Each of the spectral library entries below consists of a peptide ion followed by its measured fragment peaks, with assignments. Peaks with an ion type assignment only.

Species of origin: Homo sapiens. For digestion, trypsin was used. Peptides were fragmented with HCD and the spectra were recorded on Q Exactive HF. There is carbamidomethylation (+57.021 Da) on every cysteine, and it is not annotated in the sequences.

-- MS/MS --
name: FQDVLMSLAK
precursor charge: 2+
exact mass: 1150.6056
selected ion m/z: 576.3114
m/z         intensidad  asignación
101.0711    0.05        Imm-Q
104.0531    0.02        Imm-M
120.0809    1.00        Imm-F
129.1023    0.11        y1-H2O
130.0860    0.06        y1-NH3
147.1128    0.10        y1
200.1390    0.02        y2-H2O
201.1233    0.03        y2-NH3
215.1024    0.04        int DV
218.1497    0.07        y2
244.0924    0.04        int QD
248.1393    0.02        a2
259.1079    0.09        b2-NH3
276.1332    0.15        b2
328.1859    0.06        int DVL
331.2331    0.04        y3
332.1628    0.02        int LMS
343.1604    0.02        int QDV
374.1345    0.03        b3-NH3
391.1598    0.10        b3
418.2655    0.10        y4
493.7697    0.04        y9-H2O++
549.3058    0.10        y5
662.3904    0.12        y6
761.4600    0.07        y7
876.4863    0.27        y8
987.5201    0.09        y9-NH3
1004.5463   0.03        y9
Confidence in the match: high, 99%

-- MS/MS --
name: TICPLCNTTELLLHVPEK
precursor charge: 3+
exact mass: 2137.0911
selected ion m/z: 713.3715
m/z         intensidad  asignación
102.0554    0.07        Imm-E
110.0715    0.15        Imm-H
129.1023    0.20        y1-H2O
130.0865    0.08        y1-NH3
133.0430    0.39        Imm-C(cam)
147.1131    0.23        y1
187.1440    1.00        a2
197.1286    0.07        b2-H2O
215.1388    0.25        b2
258.1454    0.09        y2-H2O
371.1732    0.11        int ICP
373.2081    0.51        y3
375.1690    0.08        b3
454.2643    0.07        y4-H2O
472.2755    0.13        y4
609.3387    0.11        y5
707.3741    0.28        precursor-H2O+++
722.4158    0.09        y6
835.4997    0.09        y7
882.4680    0.10        y15++
962.4783    0.09        y16++
1178.6748   0.07        y10
Confidence in the match: high, 99%

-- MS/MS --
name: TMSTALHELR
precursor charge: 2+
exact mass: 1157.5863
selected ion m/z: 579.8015
m/z         intensidad  asignación
102.0552    0.42        Imm-E
104.0529    0.15        Imm-M
110.0717    0.65        Imm-H
175.1189    0.57        y1
205.1006    0.79        a2
233.0962    0.34        b2
288.2027    0.26        y2
463.7558    0.20        y8++
554.3033    0.35        y4
570.7905    0.37        precursor-H2O++
667.3926    0.24        y5
738.4282    0.26        y6
839.4666    0.26        y7
926.5074    1.00        y8
Confidence in the match: high, 99%

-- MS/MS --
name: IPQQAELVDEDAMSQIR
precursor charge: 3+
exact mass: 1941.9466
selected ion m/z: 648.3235
m/z         intensidad  asignación
101.0710    0.20        Imm-Q
102.0552    0.34        Imm-E
104.0531    0.25        Imm-M
175.1194    0.44        y1
288.2035    0.18        y2
354.1765    0.15        int PQQ
360.1030    0.31        int DED
425.2130    0.14        int PQQA
503.2944    1.00        y4
538.2949    0.14        b5
554.2562    0.16        int PQQAE
634.3351    0.83        y5
667.3425    0.70        b6
705.3668    0.50        y6
752.4274    0.14        a7
780.4266    0.68        b7
820.3992    0.55        y7
879.4971    0.26        b8
994.5306    0.27        b9
1064.4629   0.37        y9
Confidence in the match: high, 99%

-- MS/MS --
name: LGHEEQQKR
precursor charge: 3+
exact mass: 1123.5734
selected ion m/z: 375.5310
m/z         intensidad  asignación
101.0713    0.07        Imm-Q
102.0555    0.09        Imm-E
110.0716    0.36        Imm-H
143.1180    0.07        a2
158.0923    0.13        y1-NH3
171.1131    0.05        b2
175.1196    1.00        y1
303.2131    0.08        y2
308.1714    0.04        b3
318.8296    0.29        y7+++
324.1313    0.06        int GHE
337.8369    0.23        y8+++
400.2058    0.08        y6-H2O++
409.2136    0.06        y6++
431.2720    0.08        y3
477.7413    0.14        y7++
497.7409    0.07        y8-NH3++
506.2529    0.33        y8++
559.3305    0.06        y4
688.3769    0.11        y5
817.4168    0.17        y6
Confidence in the match: high, 99%